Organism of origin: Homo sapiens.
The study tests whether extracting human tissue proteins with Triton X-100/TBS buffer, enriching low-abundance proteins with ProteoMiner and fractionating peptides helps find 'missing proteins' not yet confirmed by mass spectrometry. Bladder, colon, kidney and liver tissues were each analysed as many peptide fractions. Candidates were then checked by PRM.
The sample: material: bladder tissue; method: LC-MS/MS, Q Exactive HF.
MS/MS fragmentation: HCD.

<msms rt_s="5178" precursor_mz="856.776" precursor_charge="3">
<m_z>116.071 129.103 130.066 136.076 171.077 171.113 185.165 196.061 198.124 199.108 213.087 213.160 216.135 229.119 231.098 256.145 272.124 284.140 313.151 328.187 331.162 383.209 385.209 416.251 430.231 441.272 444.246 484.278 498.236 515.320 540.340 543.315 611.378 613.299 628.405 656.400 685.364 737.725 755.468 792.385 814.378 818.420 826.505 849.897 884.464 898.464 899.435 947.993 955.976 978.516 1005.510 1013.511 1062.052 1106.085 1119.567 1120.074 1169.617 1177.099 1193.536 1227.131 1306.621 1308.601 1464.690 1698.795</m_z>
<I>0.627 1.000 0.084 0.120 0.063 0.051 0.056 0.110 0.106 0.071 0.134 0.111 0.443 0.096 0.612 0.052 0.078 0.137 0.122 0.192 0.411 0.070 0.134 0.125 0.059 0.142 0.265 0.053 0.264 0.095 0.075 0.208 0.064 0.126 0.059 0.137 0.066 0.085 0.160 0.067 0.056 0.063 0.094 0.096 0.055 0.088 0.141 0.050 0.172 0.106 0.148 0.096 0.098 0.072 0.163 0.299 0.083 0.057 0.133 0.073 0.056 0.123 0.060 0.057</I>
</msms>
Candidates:
#1 SKDIVLVAYSALGSHREEPWVDP [firm]
Modifications: none; Molecular formula: C116H178N30O36; Explained intensity: 63%; Measured neutral mass: 2567.306 Da; Order taken from the database: S1-K2, Y9-L12, G13-E18, P19-W20
Peak assignments: y1 at 116.071, y2 at 231.098, y5 at 613.299, y11 at 1308.601, y18²⁺ at 1013.511, y21²⁺ at 1177.099, b2 at 216.135, b3 at 331.162, b4 at 444.246, b5 at 543.315, b6 at 656.400, b7 at 755.468, b8 at 826.505, b18²⁺ at 978.516, b20²⁺ at 1120.074, b21²⁺ at 1169.617, b22²⁺ at 1227.131, y2-H2O at 213.087, y4-H2O at 498.236, b2-H2O at 198.124, b2-NH3 at 199.108, b3-H2O at 313.151, a4 at 416.251, a5 at 515.320, a6 at 628.405, VA internal at 171.113, IV-CO internal at 185.165, IV internal at 213.160, DI internal at 229.119, PW-CO internal at 256.145, PW internal at 284.140, DIV internal at 328.187, PWV internal at 383.209, DIVL internal at 441.272, imm. Y at 136.076